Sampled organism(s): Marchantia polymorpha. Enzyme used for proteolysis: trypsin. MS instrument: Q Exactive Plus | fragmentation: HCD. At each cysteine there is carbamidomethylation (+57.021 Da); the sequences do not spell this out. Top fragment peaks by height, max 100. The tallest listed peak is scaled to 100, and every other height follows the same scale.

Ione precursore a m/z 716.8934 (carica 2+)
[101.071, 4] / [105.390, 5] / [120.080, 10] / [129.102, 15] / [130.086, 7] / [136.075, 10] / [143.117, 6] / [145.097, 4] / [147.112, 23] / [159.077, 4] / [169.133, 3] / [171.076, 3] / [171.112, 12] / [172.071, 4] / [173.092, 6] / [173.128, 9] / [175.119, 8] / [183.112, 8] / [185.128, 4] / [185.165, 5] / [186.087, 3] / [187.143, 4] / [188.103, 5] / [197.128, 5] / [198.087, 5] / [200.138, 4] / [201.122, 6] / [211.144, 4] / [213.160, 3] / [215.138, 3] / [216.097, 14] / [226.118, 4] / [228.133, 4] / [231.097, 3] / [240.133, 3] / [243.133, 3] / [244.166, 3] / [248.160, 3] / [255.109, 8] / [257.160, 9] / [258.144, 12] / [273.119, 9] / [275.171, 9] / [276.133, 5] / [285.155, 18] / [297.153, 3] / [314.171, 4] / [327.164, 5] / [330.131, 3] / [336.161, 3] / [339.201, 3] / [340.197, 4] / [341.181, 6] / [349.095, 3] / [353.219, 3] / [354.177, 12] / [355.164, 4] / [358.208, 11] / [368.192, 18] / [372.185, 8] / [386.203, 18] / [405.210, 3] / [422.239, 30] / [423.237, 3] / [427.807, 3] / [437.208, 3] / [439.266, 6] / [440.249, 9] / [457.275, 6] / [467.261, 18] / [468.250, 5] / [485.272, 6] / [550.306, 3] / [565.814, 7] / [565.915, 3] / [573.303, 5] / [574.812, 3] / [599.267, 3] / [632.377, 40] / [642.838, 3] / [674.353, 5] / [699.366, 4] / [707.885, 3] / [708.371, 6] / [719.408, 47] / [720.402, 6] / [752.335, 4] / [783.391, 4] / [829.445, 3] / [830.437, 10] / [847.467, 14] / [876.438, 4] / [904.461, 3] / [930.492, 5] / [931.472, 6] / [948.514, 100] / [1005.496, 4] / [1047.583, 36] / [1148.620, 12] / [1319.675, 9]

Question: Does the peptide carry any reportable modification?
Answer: The answer is no.

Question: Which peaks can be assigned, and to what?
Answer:
imm. Q: 101.071
imm. F: 120.080
y1-H2O+: 129.102
y1-NH3+: 130.086
a2+: 143.117
y1+: 147.112
b2+: 171.112
int GN: 172.071
int TV-CO: 173.128
int TV-H2O: 183.112
int NT-CO: 188.103
int NT-H2O: 198.087
int TV: 201.122
int PI: 211.144
int NT: 216.097
int GNT-H2O: 255.109
a3+: 257.160
y2-NH3+: 258.144
int GNT: 273.119
y2+: 275.171
int FQ: 276.133
b3+: 285.155
a4+: 358.208
b4-H2O+: 368.192
int GNTV: 372.185
b4+: 386.203
y3-NH3+: 405.210
y3+: 422.239
a5+: 457.275
b5-H2O+: 467.261
b5-NH3+: 468.250
b5+: 485.272
y10-H2O++: 565.814
y10++: 574.812
y5+: 632.377
precursor-H2O++: 707.885
precursor-NH3++: 708.371
y6+: 719.408
b8-H2O+: 783.391
y7-NH3+: 830.437
y7+: 847.467
y8+: 948.514
y9+: 1047.583
y10+: 1148.620

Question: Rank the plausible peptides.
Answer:
1. IGNTVTQSPIFQK	very high, 99%